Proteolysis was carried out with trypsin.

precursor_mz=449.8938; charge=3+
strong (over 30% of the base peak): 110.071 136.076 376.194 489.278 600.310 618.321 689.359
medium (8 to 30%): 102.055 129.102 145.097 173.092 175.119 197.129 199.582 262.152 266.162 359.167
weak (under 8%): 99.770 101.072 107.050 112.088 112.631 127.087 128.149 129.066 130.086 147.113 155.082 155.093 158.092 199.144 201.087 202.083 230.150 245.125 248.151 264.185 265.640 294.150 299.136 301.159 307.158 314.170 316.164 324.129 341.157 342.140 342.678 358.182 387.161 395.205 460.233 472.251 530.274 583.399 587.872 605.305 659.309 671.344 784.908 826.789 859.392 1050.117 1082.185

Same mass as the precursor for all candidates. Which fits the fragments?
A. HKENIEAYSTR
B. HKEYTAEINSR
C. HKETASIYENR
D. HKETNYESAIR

B

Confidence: 0.98
Peak annotations: imm. E (102.055); imm. H (110.071); imm. R-NH3 (112.088); imm. Y (136.076); TA-CO internal (145.097); TA-H2O internal (155.082); y1-NH3 (158.092); TA internal (173.092); y1 (175.119); AE internal (201.087); NS internal (202.083); y2-NH3 (245.125); b2-H2O (248.151); y2 (262.152); b2 (266.162); AEI internal (314.170); y3-H2O (358.182); y3-NH3 (359.167); y3 (376.194); b3 (395.205); y4-NH3 (472.251); y4 (489.278); y5-H2O (600.310); y5 (618.321); b5 (659.309); y6-H2O (671.344); y6 (689.359); b7 (859.392)